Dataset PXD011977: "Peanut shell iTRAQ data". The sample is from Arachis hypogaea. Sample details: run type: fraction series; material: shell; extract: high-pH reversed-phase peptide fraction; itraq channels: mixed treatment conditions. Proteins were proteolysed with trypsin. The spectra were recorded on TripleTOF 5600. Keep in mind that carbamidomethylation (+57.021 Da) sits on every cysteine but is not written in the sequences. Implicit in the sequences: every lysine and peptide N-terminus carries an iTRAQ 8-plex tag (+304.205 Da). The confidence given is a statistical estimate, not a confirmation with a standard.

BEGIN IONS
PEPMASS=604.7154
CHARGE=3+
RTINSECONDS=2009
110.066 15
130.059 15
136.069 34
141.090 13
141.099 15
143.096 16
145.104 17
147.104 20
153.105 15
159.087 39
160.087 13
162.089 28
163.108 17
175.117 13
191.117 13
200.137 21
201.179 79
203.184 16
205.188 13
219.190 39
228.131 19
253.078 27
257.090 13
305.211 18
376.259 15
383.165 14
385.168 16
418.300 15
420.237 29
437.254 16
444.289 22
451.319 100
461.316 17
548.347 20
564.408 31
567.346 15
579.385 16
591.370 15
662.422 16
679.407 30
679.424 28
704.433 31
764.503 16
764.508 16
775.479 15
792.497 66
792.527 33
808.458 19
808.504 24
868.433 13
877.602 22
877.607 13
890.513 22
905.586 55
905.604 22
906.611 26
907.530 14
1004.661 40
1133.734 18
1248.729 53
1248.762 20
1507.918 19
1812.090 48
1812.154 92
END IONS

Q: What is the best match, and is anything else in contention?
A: RFALLVEDLK
P(correct): 99%
Not ruled out: none close

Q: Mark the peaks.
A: y1 451.32; y2 564.41; y4 808.46; y5 907.53; b1 461.32; b3 679.42; b4 792.50; b5 905.59; b6 1004.66; b7++ 567.35; b8 1248.73; y5-NH3 890.51; b4-NH3 775.48; b5-H2O++ 444.29; a4 764.51; tag ion 305.21

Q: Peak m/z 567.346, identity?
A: The identity of the m/z 567.346 peak is b7++: the first 7 residues (RFALLVE), charge 2+.

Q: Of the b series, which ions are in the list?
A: b1, b3, b4, b5, b6, b7 and b8.

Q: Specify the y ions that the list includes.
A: y1, y2, y4 and y5.

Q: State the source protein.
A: Glutaredoxin-dependent peroxiredoxin (Ahy_B05g074802, Q06H32), residues 129 to 138 (not unique: other genes encoding it, 1).